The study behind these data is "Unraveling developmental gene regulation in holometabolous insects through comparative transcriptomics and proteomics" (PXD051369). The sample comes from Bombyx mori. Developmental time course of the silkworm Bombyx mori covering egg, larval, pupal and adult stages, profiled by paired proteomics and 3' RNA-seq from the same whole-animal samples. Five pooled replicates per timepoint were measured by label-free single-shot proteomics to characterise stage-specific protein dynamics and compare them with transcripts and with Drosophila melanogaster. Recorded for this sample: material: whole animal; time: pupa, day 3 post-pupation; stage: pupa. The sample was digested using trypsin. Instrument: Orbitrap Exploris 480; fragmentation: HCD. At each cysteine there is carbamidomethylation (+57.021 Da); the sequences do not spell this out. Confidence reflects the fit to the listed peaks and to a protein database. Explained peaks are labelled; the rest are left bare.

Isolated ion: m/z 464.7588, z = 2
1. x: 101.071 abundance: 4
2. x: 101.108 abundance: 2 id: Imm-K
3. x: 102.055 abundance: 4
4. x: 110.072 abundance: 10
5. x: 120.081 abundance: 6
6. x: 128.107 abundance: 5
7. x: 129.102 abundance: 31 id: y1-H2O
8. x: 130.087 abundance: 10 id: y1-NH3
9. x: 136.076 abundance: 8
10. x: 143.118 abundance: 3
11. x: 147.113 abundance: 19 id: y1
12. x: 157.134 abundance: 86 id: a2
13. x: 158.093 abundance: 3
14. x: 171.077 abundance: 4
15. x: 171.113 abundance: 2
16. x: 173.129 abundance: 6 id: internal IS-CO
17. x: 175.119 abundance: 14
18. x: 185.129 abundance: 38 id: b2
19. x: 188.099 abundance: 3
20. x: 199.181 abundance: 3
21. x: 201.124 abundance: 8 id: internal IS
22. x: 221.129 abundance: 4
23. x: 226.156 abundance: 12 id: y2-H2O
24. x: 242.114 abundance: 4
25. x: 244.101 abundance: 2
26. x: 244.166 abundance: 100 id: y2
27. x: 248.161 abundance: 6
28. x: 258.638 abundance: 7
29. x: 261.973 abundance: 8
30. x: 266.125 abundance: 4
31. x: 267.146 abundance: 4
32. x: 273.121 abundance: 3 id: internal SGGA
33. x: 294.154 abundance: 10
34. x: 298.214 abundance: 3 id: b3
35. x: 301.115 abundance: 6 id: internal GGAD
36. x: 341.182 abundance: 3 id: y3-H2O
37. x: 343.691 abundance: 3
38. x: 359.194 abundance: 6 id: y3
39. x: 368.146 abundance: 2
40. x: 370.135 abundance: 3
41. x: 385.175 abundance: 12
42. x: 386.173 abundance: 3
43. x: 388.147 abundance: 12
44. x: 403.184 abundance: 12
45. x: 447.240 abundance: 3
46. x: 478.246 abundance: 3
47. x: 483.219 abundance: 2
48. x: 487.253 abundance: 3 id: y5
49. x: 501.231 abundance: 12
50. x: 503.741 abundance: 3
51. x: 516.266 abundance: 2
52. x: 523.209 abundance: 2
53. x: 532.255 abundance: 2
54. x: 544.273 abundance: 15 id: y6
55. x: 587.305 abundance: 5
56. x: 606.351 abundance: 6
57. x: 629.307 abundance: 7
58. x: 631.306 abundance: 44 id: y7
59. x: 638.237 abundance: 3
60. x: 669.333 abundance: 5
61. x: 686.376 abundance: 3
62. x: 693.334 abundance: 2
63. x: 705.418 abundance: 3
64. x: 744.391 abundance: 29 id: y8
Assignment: AIISGGADPK (near certain, 99%)
Mods: none | Mass error: +0.5 ppm | Share of listed intensity explained: 65% | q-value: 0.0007 | Protein: Chitinase-related protein 1 (BmChiR1, Q9BLI6) | Taxon: Bombyx mori | Residues the ladder does not order: A1-I2, G6-A7